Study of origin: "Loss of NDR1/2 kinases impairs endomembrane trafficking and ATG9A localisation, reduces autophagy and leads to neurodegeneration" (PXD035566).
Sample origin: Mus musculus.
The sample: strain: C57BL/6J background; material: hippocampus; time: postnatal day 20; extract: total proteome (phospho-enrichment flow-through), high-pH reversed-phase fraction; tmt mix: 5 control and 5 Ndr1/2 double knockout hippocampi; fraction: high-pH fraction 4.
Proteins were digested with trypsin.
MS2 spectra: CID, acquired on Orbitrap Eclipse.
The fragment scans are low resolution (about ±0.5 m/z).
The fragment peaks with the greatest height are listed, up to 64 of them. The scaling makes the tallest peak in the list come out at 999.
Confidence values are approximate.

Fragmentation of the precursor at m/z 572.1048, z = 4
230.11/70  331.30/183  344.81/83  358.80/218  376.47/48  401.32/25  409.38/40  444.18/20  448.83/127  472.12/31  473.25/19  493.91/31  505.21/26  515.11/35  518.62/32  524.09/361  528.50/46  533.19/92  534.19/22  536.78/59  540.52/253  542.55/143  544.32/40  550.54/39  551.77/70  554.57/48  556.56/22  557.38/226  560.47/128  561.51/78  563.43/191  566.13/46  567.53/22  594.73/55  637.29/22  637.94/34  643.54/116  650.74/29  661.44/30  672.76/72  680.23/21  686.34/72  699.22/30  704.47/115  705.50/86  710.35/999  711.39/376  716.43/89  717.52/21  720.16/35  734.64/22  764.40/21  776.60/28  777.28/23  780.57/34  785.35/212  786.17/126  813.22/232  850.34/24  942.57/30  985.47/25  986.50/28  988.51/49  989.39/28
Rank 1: [+229.1629]-K[+229.1629]EPEK[+229.1629]PIDREK[+229.1629]
Probability: 99%
Molecular formula: C91[13C]16H181N21[15N]4O28
Monoisotopic mass: 2284.3926 Da
Precursor mass error: -1.1 ppm
Share of listed intensity explained: 31%
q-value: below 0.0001
Precursor neutral mass: 2284.390 Da
Peak identities: 524.09 (y_9+++) | 813.22 (b_8++) | 358.80 (b_2++) | 785.35 (y_9++ or a_3+) | 331.30 (y_3++) | 542.55 (b_8+++) | 448.83 (y_7+++) | 643.54 (y_3-H2O+) | 716.43 (b_2+) | 493.91 (y_6++) | 942.57 (b_4+) | 661.44 (y_3+) | 986.50 (y_6+) | 505.21 (y_2+) | 717.52 (b_2+ iso1)